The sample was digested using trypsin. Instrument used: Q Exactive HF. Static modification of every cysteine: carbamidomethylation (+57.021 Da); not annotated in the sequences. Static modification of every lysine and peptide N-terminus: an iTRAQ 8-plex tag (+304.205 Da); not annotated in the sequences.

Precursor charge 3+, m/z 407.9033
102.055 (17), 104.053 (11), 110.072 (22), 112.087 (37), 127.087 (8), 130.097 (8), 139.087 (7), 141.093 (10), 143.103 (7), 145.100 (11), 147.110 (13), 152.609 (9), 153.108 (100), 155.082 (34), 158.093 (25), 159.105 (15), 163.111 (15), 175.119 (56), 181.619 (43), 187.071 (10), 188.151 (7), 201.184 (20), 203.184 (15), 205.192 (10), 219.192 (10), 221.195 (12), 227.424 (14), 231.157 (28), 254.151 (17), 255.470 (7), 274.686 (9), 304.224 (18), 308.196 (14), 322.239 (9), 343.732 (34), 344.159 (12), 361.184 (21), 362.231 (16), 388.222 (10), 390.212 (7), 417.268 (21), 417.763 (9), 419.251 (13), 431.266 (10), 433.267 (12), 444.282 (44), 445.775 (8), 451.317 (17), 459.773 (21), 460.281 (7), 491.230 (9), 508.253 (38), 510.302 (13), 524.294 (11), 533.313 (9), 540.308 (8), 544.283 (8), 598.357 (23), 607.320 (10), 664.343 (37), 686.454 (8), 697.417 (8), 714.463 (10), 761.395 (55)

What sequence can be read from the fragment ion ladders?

For the precursor at m/z 407.9033 in charge state 3+, the neutral mass is 1220.688 Da.

We read the y series from the C-terminus, starting from water plus a proton (19.018):
y1 175.119: +156.101 = R
y(n) 361.184: +186.065 = a gap that may be W, or A + D, or E + G (this step gives no order)
y(n) 508.253: +147.069 = F
y(n) 607.320: +99.067 = V
y(n) 664.343: +57.023 = G
y(n) 761.395: +97.052 = P
Beyond the last y ion, up to the whole peptide (MH+): 460.30 = R with the terminal +304.21

What the steps support is RPGVF{186.065}R; they leave the rest open.

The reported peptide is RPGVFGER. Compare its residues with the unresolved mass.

186.065 = GE (calculated 186.064)
The peptide's calculated mass is 1220.693 Da.

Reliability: high
Peaks accounted for:
102.055	E immonium
112.087	R-NH3 immonium
158.093	y1-NH3
175.119	y1
231.157	b1(2+)
254.151	PGV internal
308.196	b3(2+)
344.159	y3-NH3
361.184	y3
431.266	b5(2+)
459.773	b6(2+)
491.230	y4-NH3
508.253	y4
524.294	b7(2+)
598.357	b3-NH3
607.320	y5
664.343	y6
714.463	b4
761.395	y7